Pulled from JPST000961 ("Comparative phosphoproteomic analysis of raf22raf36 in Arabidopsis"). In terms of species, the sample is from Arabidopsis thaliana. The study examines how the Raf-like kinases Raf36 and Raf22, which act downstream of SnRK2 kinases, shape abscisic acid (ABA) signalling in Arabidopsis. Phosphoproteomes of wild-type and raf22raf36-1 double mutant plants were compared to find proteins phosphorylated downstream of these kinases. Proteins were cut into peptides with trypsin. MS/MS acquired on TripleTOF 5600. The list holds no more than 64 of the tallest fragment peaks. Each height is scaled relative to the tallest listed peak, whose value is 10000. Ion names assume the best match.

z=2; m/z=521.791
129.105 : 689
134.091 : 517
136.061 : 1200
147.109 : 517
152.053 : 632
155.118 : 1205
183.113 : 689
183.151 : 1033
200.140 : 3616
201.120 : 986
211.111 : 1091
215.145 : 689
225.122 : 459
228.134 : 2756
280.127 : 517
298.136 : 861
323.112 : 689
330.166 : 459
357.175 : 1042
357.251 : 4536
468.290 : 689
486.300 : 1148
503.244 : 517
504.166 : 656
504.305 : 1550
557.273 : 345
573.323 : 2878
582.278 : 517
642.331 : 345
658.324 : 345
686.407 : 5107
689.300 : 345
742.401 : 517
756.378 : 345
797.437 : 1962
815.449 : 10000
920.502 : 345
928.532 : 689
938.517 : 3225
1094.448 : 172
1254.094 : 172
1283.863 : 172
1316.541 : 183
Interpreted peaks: y3 +PIK at 357.251; y5 +SE at 573.323; y6 +L at 686.407; y7 +E at 815.449; y8 +L at 928.532; b2 +NL at 228.134; b3 +E at 357.175; y7-H2O at 797.437; a2 at 200.140; internal-ELS at 330.166
Likeliest peptide: NLELSEPIK
ID confidence: near certain, 99%
Modifications: none
Elemental formula: C46H79N11O16
Monoisotopic mass: 1041.5706 Da
Explained intensity: 59%
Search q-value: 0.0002
Observed mass: 1041.567 Da